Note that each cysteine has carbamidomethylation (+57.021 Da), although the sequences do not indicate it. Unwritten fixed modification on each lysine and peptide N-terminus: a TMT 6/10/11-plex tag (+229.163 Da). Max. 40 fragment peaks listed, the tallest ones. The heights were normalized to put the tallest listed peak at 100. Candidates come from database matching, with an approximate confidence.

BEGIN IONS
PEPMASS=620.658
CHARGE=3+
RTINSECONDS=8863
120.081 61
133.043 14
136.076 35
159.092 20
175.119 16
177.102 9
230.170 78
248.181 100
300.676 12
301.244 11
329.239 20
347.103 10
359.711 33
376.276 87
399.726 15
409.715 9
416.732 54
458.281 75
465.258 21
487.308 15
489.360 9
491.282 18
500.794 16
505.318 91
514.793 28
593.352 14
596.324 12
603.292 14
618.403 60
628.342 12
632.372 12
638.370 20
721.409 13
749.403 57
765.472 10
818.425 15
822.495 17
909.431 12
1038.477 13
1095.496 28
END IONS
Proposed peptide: VEYQCEGFLEK
How sure: 0.99
Alternatives: none
Formula: C78[13C]8H132N16[15N]2O25S | Monoisotopic mass: 1858.9541 Da | Intensity explained: 62% | Cleavages seen: 9 of 10 | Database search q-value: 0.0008 | Measured neutral mass: 1858.952 Da | Stretches of unproven order: Y3-Q4
Fragment annotation: imm(F) = 120.081; imm(C(cam)) = 133.043; imm(Y) = 136.076; cleaved tag = 230.170; a1 = 301.244; b1 = 329.239; internal CEG = 347.103; y1 = 376.276; b2 = 458.281; y2-H2O = 487.308; y2 = 505.318; a3 = 593.352; y3 = 618.403; a4 = 721.409; b4 = 749.403; y4 = 765.472; y5 = 822.495; b5 = 909.431; b6 = 1038.477; b7 = 1095.496

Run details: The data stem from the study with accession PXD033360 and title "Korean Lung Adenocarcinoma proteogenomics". organism=Homo sapiens. The peptides result from digestion with trypsin. The peptide ions were fragmented by HCD; the mass spectrometer was Q Exactive.